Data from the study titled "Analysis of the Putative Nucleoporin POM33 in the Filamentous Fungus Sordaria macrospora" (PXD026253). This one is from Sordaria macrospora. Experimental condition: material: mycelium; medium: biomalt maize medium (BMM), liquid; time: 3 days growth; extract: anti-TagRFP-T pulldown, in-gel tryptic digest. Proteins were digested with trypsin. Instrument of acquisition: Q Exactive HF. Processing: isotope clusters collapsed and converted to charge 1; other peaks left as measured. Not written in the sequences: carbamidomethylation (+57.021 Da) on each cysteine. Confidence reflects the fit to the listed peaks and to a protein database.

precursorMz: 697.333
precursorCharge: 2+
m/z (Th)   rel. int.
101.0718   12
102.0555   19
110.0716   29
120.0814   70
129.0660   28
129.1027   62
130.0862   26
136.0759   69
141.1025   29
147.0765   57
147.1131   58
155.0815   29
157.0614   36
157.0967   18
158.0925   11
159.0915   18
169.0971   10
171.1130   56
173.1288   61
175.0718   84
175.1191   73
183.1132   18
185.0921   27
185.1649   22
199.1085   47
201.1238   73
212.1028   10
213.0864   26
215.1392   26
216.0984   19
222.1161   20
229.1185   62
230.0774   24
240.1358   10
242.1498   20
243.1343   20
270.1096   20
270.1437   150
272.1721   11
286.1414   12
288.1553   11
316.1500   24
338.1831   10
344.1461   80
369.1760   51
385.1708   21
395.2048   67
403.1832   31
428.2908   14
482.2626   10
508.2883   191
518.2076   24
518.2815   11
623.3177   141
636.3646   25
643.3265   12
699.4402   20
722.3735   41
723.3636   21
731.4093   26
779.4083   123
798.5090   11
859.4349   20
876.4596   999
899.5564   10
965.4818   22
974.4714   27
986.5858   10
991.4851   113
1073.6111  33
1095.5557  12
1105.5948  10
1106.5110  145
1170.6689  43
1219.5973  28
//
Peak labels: 175.12 = y1 +R; 338.18 = y2 +Y; 395.20 = y3 +G; 508.29 = y4 +I; 623.32 = y5 +D; 779.41 = y7 +GV; 876.46 = y8 +P; 991.49 = y9 +D; 1106.51 = y10 +D; 1219.60 = y11 +L; 175.07 = b2 +SS; 288.16 = b3 +L; 403.18 = b4 +D; 518.21 = b5 +D; 158.09 = y1-NH3; 859.43 = y8-NH3; 157.06 = b2-H2O; 270.14 = b3-H2O; 385.17 = b4-H2O; 147.08 = a2; 129.10 = int(GV-CO); 155.08 = int(PG); 157.10 = int(GV); 171.11 = int(IG); 173.13 = int(SL-CO); 183.11 = int(SL-H2O); 185.09 = int(DP-CO); 201.12 = int(SL); 213.09 = int(DP); 229.12 = int(LD); 270.11 = int(DPG); 286.14 = int(DIG); 316.15 = int(SLD); 344.15 = int(LDD); 369.18 = int(DPGV); 482.26 = int(PGVDI); 136.08 = immonium Y
Candidates, best first:
1. SSLDDPGVDIGYR 0.99
Molecular formula: C59H92N16O23
Matched intensity: 78%
Measured neutral mass: 1392.651 Da
Order not shown by the fragments: G7-V8